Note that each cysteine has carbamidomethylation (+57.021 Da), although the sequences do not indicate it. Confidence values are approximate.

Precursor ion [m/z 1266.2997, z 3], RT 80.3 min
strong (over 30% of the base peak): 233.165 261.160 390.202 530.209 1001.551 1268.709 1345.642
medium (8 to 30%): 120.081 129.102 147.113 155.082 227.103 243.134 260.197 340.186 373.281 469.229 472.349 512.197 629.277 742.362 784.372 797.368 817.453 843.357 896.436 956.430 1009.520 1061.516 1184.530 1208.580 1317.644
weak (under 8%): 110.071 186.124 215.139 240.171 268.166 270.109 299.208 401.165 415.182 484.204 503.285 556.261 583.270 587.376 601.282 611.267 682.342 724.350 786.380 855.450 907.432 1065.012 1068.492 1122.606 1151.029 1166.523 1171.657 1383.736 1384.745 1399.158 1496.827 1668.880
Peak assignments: 147.11 -> y1 +K, 260.20 -> y2 +L, 373.28 -> y3 +I, 472.35 -> y4 +V, 587.38 -> y5 +D, 1001.55 -> y9, 1171.66 -> y11 +GL, 1268.71 -> y12 +P, 1383.74 -> y13 +D, 1496.83 -> y14 +L, 1668.88 -> y16 +GD, 261.16 -> b2 +FL, 390.20 -> b3 +E, 503.29 -> b4 +L, 817.45 -> b7 +GKE, 1061.52 -> b9 +ED, 1208.58 -> b10 +F, 1345.64 -> b11 +H, 907.43 -> b15^2, 1065.01 -> b18^2 +SLD, 1151.03 -> b20^2 +GD, 129.10 -> y1-H2O, 233.17 -> a2, 1317.64 -> a11, 155.08 -> internal PG, 186.12 -> internal GK, 215.14 -> internal LE-CO, 227.10 -> internal PE, 243.13 -> internal LE, 268.17 -> internal PGL, 270.11 -> internal DPG, 299.21 -> internal LGK, 340.19 -> internal PEL, 401.17 -> internal LDGD, 415.18 -> internal PSTE, 469.23 -> internal PELE, 530.21 -> internal PSTED, 556.26 -> internal PELES, 629.28 -> internal PSTEDV, 110.07 -> imm(H), 120.08 -> imm(F), 1384.75 -> y13 isotope
Peptide candidates:
  FLELGKEEDFHPELESLDGDLDPGLPSTEDVILK 0.99
Modified residues: none
Theoretical neutral mass: 3795.8618 Da
Precursor mass error: +4.1 ppm
Backbone bonds with an ion: 19 of 33
Source protein: ARF GTPase-activating protein GIT1 (GIT1, Q9Y2X7)
Protein positions: 615-648
Taxon: Homo sapiens
Observed mass: 3795.877 Da

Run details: Sample from Homo sapiens. Enzyme used for proteolysis: trypsin. Fragmentation was done with HCD.